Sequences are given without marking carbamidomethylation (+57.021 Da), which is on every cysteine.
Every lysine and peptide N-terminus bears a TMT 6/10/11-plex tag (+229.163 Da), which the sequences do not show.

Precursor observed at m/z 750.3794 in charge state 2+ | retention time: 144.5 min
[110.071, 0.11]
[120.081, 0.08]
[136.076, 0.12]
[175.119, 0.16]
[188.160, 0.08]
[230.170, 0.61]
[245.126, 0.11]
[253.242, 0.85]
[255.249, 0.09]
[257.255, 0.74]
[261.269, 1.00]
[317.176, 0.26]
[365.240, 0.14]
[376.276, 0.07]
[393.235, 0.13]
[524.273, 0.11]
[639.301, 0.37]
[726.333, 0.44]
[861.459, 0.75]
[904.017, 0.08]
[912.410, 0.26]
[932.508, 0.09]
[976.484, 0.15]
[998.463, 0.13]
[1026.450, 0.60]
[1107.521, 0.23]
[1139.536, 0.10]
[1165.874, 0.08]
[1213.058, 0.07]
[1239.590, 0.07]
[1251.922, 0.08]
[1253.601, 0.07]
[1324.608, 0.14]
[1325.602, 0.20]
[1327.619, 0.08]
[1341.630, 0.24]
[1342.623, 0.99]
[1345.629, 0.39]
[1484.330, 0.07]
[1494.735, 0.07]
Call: YMDSWNLVSR - very strong, 99%
Theoretical neutral mass: 1498.7441 Da
Precursor error: +0.1 ppm
Share of listed intensity explained: 42%
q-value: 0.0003
Protein: Mitochondrial import inner membrane translocase subunit (MGAL_10B008622, A0A8B6FGV3)
Taxon: Mytilus galloprovincialis
Neutral mass: 1498.744 Da
Residues whose order the peaks leave open: V8-S9
Fragment annotation: 136.076 is Imm-Y, 175.119 is y1, 230.170 is cleaved tag, 245.126 is y2-17, 365.240 is a1, 393.235 is b1, 524.273 is b2, 639.301 is b3, 726.333 is b4, 861.459 is y7, 912.410 is b5, 976.484 is y8, 998.463 is a6, 1026.450 is b6, 1107.521 is y9, 1139.536 is b7

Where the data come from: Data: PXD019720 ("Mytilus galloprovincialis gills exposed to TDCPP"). Source organism: Mytilus galloprovincialis. Recorded for this sample: run type: fraction series; material: gills; mixed conditions: control, solvent control (acetone) and TDCPP 10 µg/L at 7 and 28 days; extract: high pH reversed-phase peptide fraction; fraction: fraction 6. Proteolytic enzyme: trypsin. Mass spectrometer used: LTQ Orbitrap Elite.